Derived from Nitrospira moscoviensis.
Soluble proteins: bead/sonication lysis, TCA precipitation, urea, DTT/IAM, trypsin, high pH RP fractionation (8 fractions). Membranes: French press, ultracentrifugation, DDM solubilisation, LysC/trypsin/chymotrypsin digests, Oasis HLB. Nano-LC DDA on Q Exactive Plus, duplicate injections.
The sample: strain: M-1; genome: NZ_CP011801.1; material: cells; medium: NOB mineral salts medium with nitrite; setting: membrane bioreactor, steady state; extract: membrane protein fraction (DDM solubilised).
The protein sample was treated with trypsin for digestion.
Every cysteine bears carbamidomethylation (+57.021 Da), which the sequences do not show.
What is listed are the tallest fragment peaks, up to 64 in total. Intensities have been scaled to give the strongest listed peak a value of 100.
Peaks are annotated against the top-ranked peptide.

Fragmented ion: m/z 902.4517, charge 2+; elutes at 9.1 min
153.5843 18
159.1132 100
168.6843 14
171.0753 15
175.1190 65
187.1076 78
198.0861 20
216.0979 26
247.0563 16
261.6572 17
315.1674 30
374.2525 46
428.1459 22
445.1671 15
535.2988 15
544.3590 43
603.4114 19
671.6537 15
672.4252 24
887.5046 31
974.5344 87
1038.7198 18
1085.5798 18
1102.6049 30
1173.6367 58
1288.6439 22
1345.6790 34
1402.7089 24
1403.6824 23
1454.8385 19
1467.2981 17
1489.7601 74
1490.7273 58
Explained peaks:
175.1190 y1 +R
374.2525 y3 +AK
544.3590 y5 +GL
672.4252 y6 +Q
887.5046 y8 +SQ
974.5344 y9 +S
1102.6049 y10 +Q
1173.6367 y11 +A
1288.6439 y12 +D
1345.6790 y13 +G
1402.7089 y14 +G
1489.7601 y15 +S
187.1076 b2 +SV
315.1674 b3 +Q
1085.5798 y10-NH3
159.1132 a2
198.0861 int QS-H2O
216.0979 int QS
Peptide call: SVQSGGDAQSSQQGLAKR
Assignment confidence: high, 99%
Modified residues: none
Matched intensity: 73%
Taxon: Nitrospira moscoviensis
Observed mass: 1802.889 Da